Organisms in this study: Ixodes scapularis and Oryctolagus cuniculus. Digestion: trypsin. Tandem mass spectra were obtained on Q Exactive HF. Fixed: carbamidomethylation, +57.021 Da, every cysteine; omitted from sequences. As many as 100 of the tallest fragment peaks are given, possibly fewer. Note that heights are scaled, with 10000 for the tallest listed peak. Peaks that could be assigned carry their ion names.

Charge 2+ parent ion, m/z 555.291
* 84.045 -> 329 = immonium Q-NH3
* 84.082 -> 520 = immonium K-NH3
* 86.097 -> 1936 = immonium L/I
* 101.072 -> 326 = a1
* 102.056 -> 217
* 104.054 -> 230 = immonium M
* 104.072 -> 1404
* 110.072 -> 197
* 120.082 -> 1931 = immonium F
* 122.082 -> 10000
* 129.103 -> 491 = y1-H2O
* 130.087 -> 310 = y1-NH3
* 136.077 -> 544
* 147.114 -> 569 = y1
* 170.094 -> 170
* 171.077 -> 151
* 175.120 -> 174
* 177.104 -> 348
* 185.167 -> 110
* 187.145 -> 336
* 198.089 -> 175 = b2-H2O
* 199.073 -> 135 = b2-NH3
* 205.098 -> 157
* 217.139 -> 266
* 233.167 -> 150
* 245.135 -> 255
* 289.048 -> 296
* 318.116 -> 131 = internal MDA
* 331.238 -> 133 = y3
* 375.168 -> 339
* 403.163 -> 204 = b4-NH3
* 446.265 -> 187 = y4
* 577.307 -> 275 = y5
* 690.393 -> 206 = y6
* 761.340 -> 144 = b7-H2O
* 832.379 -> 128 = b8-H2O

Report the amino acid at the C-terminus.
Lysine, written K.

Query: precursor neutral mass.
The calculation (m/z − 1.00728) × 2 returns 1108.567 Da.

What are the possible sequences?
QSGFLMDAIK, confident, 99%

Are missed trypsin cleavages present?
It has none.

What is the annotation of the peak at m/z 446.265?
Ion y4 is the peak at m/z 446.265: the last 4 residues (DAIK), charge 1+.

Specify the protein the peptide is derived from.
Glutathione peroxidase (IscW_ISCW022517, B7QG63, Ixodes scapularis), residues 78 to 87.

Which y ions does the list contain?
y1, y3, y4, y5 and y6.